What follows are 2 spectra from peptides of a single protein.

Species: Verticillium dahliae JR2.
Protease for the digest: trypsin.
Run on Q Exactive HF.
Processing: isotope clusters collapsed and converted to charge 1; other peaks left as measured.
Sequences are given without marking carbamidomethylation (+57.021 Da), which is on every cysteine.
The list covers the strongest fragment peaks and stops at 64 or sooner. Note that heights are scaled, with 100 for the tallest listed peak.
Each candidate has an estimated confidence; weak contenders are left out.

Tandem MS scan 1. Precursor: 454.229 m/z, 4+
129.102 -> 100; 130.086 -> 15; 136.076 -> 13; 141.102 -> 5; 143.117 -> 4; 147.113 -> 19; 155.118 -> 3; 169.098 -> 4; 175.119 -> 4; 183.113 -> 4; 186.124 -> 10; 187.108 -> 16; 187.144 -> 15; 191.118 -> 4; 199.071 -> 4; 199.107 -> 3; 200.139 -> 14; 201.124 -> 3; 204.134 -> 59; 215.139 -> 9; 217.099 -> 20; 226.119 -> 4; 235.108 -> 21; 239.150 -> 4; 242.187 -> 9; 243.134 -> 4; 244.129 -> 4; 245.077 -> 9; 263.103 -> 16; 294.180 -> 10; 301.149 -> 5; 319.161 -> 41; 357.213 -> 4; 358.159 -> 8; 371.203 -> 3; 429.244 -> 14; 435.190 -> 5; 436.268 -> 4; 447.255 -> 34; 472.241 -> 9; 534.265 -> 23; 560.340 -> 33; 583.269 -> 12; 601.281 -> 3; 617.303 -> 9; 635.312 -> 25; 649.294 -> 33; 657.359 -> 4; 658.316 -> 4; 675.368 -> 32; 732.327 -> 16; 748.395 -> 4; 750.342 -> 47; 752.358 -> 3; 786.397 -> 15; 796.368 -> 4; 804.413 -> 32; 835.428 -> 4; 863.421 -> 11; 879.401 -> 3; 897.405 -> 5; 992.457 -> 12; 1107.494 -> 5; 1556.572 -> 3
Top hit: FDVRYDTLEDLKN(+0.98)GK, 0.99
Fragment ions:
129.102 -> 100 (y1-H2O); 130.086 -> 15 (y1-NH3); 136.076 -> 13 (imm Y); 141.102 -> 5 (n/a); 143.117 -> 4 (n/a); 147.113 -> 19 (y1); 155.118 -> 3 (n/a); 169.098 -> 4 (n/a); 175.119 -> 4 (n/a); 183.113 -> 4 (n/a); 186.124 -> 10 (y2-H2O); 187.108 -> 16 (y2-NH3); 187.144 -> 15 (internal TL-CO); 191.118 -> 4 (n/a); 199.071 -> 4 (n/a); 199.107 -> 3 (n/a); 200.139 -> 14 (n/a); 201.124 -> 3 (n/a); 204.134 -> 59 (y2); 215.139 -> 9 (internal TL); 217.099 -> 20 (n/a); 226.119 -> 4 (n/a); 235.108 -> 21 (a2); 239.150 -> 4 (n/a); 242.187 -> 9 (internal LK); 243.134 -> 4 (internal LE); 244.129 -> 4 (internal KN(+0.98)); 245.077 -> 9 (internal ED); 263.103 -> 16 (b2); 294.180 -> 10 (n/a); 301.149 -> 5 (y3-H2O); 319.161 -> 41 (y3); 357.213 -> 4 (internal DLK); 358.159 -> 8 (internal LED); 371.203 -> 3 (internal DVR); 429.244 -> 14 (y4-H2O); 435.190 -> 5 (n/a); 436.268 -> 4 (n/a); 447.255 -> 34 (y4); 472.241 -> 9 (internal DLKN(+0.98)); 534.265 -> 23 (internal DVRY); 560.340 -> 33 (y5); 583.269 -> 12 (n/a); 601.281 -> 3 (n/a); 617.303 -> 9 (n/a); 635.312 -> 25 (n/a); 649.294 -> 33 (n/a); 657.359 -> 4 (y6-H2O); 658.316 -> 4 (n/a); 675.368 -> 32 (y6); 732.327 -> 16 (n/a); 748.395 -> 4 (n/a); 750.342 -> 47 (n/a); 752.358 -> 3 (n/a); 786.397 -> 15 (y7-H2O); 796.368 -> 4 (b6); 804.413 -> 32 (y7); 835.428 -> 4 (n/a); 863.421 -> 11 (n/a); 879.401 -> 3 (b7-H2O); 897.405 -> 5 (b7); 992.457 -> 12 (n/a); 1107.494 -> 5 (n/a); 1556.572 -> 3 (n/a)

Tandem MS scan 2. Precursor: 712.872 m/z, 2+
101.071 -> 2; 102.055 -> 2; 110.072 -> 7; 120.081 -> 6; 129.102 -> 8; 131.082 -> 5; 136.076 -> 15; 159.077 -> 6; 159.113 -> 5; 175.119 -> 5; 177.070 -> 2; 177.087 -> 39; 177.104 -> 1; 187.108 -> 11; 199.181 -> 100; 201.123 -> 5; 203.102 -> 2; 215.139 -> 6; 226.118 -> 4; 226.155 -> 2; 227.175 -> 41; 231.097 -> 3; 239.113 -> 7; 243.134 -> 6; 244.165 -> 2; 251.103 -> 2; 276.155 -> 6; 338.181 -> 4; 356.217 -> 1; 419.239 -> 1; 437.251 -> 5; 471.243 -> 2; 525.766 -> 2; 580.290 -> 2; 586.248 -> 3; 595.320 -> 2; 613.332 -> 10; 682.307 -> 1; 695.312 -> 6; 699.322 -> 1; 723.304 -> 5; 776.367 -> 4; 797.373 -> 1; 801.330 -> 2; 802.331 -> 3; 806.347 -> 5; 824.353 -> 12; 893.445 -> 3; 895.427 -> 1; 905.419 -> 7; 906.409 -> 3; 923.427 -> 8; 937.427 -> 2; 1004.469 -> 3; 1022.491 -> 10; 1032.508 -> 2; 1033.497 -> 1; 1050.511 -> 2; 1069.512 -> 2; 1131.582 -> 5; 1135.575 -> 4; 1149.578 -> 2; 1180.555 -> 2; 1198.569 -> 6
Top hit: ILEDNNIHTVVSA, 0.99
Fragment ions:
101.071 -> 2 (n/a); 102.055 -> 2 (imm E); 110.072 -> 7 (imm H); 120.081 -> 6 (n/a); 129.102 -> 8 (n/a); 131.082 -> 5 (n/a); 136.076 -> 15 (n/a); 159.077 -> 6 (y2-H2O); 159.113 -> 5 (internal VS-CO); 175.119 -> 5 (n/a); 177.070 -> 2 (n/a); 177.087 -> 39 (y2); 177.104 -> 1 (n/a); 187.108 -> 11 (internal VS); 199.181 -> 100 (a2); 201.123 -> 5 (internal TV); 203.102 -> 2 (n/a); 215.139 -> 6 (internal LE-CO); 226.118 -> 4 (n/a); 226.155 -> 2 (n/a); 227.175 -> 41 (b2); 231.097 -> 3 (n/a); 239.113 -> 7 (internal HT); 243.134 -> 6 (internal LE); 244.165 -> 2 (n/a); 251.103 -> 2 (n/a); 276.155 -> 6 (y3); 338.181 -> 4 (internal HTV); 356.217 -> 1 (b3); 419.239 -> 1 (n/a); 437.251 -> 5 (internal HTVV); 471.243 -> 2 (b4); 525.766 -> 2 (b9++); 580.290 -> 2 (n/a); 586.248 -> 3 (n/a); 595.320 -> 2 (y6-H2O); 613.332 -> 10 (y6); 682.307 -> 1 (b6-NH3); 695.312 -> 6 (n/a); 699.322 -> 1 (b6); 723.304 -> 5 (n/a); 776.367 -> 4 (n/a); 797.373 -> 1 (n/a); 801.330 -> 2 (n/a); 802.331 -> 3 (n/a); 806.347 -> 5 (n/a); 824.353 -> 12 (n/a); 893.445 -> 3 (n/a); 895.427 -> 1 (n/a); 905.419 -> 7 (n/a); 906.409 -> 3 (n/a); 923.427 -> 8 (n/a); 937.427 -> 2 (n/a); 1004.469 -> 3 (n/a); 1022.491 -> 10 (n/a); 1032.508 -> 2 (b9-H2O); 1033.497 -> 1 (b9-NH3); 1050.511 -> 2 (b9); 1069.512 -> 2 (y10); 1131.582 -> 5 (b10-H2O); 1135.575 -> 4 (n/a); 1149.578 -> 2 (b10); 1180.555 -> 2 (y11-H2O); 1198.569 -> 6 (y11)

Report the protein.
NmrA-like domain-containing protein (BJF96_g10301, A0AA44W7I1).

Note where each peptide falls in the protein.
ILEDNNIHTVVSA (62-74), FDVRYDTLEDLKNGK (229-243).

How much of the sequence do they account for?
Coverage: 28 of 301 residues, 9%.